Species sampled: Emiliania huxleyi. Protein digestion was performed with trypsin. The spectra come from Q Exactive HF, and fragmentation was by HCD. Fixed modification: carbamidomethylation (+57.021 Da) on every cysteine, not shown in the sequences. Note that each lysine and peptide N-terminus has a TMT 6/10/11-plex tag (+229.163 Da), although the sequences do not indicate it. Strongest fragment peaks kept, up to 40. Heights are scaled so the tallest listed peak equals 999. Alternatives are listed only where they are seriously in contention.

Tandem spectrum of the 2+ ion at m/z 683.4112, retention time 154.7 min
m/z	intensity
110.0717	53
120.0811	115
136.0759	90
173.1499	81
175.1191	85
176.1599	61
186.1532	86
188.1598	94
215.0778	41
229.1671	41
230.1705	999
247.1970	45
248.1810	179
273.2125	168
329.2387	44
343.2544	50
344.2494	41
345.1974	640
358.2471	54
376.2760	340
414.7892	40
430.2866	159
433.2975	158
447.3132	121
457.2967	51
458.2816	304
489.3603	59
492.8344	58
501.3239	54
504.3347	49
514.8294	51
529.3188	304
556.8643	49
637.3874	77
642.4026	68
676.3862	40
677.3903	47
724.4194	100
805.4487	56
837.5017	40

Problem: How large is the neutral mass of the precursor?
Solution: Evaluating 2 × (m/z − 1.00728) gives 1364.808 Da.

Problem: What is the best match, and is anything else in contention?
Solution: DLALSGFGK
Confidence in the match: firm, 99%

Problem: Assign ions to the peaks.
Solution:
m/z 376.2760: y1
m/z 433.2975: y2
m/z 637.3874: y4
m/z 724.4194: y5
m/z 837.5017: y6
m/z 345.1974: b1
m/z 458.2816: b2
m/z 529.3188: b3
m/z 642.4026: b4
m/z 430.2866: a2
m/z 501.3239: a3
m/z 120.0811: immonium F
m/z 230.1705: tag ion

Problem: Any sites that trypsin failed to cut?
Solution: Zero.

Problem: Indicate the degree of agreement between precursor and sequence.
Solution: The deviation from the calculated m/z of 683.4107 is +0.7 ppm.